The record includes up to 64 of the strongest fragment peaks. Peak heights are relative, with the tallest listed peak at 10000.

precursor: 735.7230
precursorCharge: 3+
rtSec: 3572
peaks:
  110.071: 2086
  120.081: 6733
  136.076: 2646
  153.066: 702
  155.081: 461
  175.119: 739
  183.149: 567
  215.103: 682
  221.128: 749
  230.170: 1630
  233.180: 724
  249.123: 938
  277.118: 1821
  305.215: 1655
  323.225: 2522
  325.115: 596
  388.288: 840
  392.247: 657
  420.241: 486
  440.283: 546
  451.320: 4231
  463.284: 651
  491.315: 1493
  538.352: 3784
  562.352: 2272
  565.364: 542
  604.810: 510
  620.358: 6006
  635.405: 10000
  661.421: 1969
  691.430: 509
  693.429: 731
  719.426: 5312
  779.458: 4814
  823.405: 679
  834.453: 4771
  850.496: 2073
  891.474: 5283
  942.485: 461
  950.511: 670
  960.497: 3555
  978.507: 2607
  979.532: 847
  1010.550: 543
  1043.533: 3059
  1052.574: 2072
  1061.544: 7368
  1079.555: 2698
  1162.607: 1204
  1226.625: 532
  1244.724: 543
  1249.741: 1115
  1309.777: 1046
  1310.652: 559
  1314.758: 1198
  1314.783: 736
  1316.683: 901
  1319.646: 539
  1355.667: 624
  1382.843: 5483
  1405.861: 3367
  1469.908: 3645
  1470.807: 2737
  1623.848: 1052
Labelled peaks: 451.32 y(1) +K[TMTpro] | 538.35 y(2) +S | 635.41 y(3) +P | 779.46 y(5) +SG | 850.50 y(6) +A | 979.53 y(7) +E | 392.25 b(1) +[TMTpro]-S | 491.32 b(2) +V | 620.36 b(3) +E | 719.43 b(4) +V | 834.45 b(5) +D | 891.47 b(6) +G | 978.51 b(7) +S | 1079.56 b(8) +T | 1226.63 b(9) +F | 1355.67 b(10) +E | 960.50 b(7)-H2O | 1061.54 b(8)-H2O | 691.43 a(4) | 950.51 a(7) | 155.08 internal GP | 215.10 internal VD | 221.13 internal TF-CO | 249.12 internal TF | 277.12 internal FE | 120.08 immonium F | 305.22 tag ion
Peptide: [TMTpro]-SVEVDGSTFEASGPSK[TMTpro]
Confidence in the match: 0.99
Close rivals: none
Molecular formula: C83[13C]14H155N19[15N]4O34
Monoisotopic mass: 2204.1458 Da
Precursor mass error: +0.6 ppm
Matched intensity: 61%
Bond coverage: 14 of 15
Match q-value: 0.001
Neutral mass: 2204.147 Da
Cleavage: one end was not made by the enzyme

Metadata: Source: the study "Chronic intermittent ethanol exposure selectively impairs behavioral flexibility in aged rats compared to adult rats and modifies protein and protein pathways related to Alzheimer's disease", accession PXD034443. Sample from Rattus norvegicus. Sample details: material: hippocampus; time: young adult (8 weeks old at start); tmt mix: ethanol gavage and water gavage rats; fraction: 18. The digesting enzyme was trypsin. The data come from Q Exactive HF.